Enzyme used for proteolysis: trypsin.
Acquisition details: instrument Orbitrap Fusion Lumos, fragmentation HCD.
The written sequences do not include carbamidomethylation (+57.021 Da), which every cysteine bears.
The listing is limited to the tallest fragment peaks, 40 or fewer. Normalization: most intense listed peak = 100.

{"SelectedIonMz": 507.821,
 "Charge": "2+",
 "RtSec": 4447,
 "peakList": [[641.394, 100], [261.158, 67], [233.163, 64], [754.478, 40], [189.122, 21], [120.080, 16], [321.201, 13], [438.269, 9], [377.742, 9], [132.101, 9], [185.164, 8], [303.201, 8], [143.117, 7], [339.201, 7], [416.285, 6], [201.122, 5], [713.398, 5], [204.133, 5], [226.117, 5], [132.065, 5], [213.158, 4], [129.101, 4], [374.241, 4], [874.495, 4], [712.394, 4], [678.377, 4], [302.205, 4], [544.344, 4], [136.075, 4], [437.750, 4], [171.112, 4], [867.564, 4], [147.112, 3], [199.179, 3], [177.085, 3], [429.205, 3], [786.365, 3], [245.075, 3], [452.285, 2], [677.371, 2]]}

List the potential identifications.
FIIPGLKLN (99%)

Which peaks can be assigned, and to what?
immonium F at 120.080, int GL-CO at 143.117, int GL at 171.112, a2 at 233.163, b2 at 261.158, y6^2 at 321.201, b3 at 374.241, y7^2 at 377.742, y5 at 544.344, b6 at 641.394, y7 at 754.478, y8 at 867.564

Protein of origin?
Apolipoprotein B-100 (APOB, P04114), residues 3730 to 3738.

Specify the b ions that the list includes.
b2, b3 and b6.

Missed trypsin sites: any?
It contains 1, located after K7.